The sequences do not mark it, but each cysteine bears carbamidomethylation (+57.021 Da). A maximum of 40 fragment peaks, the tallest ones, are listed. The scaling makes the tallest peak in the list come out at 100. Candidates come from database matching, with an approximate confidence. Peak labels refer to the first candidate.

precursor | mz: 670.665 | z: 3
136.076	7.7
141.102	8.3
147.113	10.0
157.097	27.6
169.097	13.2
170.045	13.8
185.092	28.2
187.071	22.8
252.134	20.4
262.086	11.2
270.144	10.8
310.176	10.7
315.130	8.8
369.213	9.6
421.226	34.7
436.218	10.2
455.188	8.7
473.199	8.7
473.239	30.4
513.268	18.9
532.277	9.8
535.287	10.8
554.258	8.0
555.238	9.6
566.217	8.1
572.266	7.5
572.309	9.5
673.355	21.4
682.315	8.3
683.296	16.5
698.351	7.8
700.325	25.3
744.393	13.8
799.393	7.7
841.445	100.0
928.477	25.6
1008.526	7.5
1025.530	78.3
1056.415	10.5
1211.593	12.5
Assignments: [(147.11, "y1 +K"), (310.18, "y2 +Y"), (473.24, "y3 +Y"), (572.31, "y4 +V"), (673.36, "y5 +T"), (744.39, "y6 +A"), (841.45, "y7 +P"), (421.23, "y7²⁺"), (928.48, "y8 +S"), (1025.53, "y9 +P"), (513.27, "y9²⁺"), (1211.59, "y11 +GE"), (572.27, "b6"), (700.33, "b8 +AG"), (799.39, "b9 +V"), (169.10, "b2-H2O"), (554.26, "b6-H2O"), (555.24, "b6-NH3"), (682.32, "b8-H2O"), (683.30, "b8-NH3"), (157.10, "int. GV"), (185.09, "int. PS"), (187.07, "int. GE"), (252.13, "int. PAT-H2O"), (270.14, "int. PAT"), (315.13, "int. AEN"), (369.21, "int. PATV"), (532.28, "int. PATVY"), (136.08, "imm(Y)")]
Peptide call: VSAENAAGVGEPSPATVYYK
Match probability: 99%
PTMs: none | Theoretical neutral mass: 2008.9742 Da | Backbone bonds with an ion: 12 of 19 | Protein: Titin (Ttn, A2ASS6) | Residues: 25682-25701 | Species: Mus musculus | Measured neutral mass: 2008.973 Da | Residues whose order the peaks leave open: V1-A6, A7-G8, G10-E11

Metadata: This one is from Mus musculus. The sample: material: soleus muscle fiber sarcoplasm, laser-microdissected; extract: tryptic digest. Protein digestion was performed with trypsin. The measurements were made on Q Exactive.